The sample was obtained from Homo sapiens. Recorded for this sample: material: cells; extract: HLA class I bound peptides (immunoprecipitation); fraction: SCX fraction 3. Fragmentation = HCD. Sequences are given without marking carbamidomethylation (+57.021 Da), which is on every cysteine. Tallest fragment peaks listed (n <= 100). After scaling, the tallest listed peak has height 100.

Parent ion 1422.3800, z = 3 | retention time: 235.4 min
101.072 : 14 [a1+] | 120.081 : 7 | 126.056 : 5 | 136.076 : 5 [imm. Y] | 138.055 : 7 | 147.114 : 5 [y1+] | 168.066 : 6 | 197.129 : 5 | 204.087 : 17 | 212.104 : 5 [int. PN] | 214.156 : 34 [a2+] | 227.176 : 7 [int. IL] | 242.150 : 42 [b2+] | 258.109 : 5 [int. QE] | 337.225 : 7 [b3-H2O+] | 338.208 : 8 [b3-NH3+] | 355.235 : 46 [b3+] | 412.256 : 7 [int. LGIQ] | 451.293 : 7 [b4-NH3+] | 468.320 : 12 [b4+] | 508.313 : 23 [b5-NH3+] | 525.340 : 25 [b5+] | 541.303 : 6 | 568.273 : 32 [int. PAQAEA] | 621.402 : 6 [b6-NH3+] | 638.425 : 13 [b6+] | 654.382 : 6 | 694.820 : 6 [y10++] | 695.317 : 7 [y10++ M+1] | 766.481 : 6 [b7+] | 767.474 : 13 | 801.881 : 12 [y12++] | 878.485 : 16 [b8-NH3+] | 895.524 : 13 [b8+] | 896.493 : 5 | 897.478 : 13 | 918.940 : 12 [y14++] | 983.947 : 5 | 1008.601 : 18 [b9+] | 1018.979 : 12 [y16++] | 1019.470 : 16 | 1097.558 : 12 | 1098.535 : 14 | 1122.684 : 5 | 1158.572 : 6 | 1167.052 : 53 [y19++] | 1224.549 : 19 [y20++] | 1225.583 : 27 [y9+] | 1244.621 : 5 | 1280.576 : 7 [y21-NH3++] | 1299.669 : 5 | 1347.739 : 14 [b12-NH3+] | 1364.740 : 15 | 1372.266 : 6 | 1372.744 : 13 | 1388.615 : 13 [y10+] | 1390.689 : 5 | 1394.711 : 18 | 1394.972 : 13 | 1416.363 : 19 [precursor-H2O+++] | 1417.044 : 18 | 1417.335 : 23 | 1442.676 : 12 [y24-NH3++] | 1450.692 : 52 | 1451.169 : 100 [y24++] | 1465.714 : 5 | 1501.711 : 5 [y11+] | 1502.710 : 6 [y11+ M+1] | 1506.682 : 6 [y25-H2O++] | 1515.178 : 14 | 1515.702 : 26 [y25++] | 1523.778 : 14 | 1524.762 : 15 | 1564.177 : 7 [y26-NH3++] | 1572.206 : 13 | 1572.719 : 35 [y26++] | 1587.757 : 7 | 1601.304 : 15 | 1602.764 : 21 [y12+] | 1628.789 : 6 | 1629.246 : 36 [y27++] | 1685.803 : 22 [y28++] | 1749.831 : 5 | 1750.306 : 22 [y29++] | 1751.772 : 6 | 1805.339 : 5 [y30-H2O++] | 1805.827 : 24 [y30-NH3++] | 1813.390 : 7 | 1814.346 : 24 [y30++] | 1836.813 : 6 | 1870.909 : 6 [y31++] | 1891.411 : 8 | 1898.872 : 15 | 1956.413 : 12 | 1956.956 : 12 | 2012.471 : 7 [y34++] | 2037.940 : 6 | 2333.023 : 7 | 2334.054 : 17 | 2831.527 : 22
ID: QILLGIQELLNEPNIQ[+0.9840]DPAQAEAYTIYCQNRVEYEK
Match confidence: 50%
Next best: QILLGIQELLNEPN[+0.9840]IQDPAQAEAYTIYCQNRVEYEK, 40%; QILLGIQELLN[+0.9840]EPNIQDPAQAEAYTIYCQNRVEYEK, 5%
Localization is not certain.
Protein: SUMO-conjugating enzyme UBC9 (UBE2I, P63279)
Taxon: Homo sapiens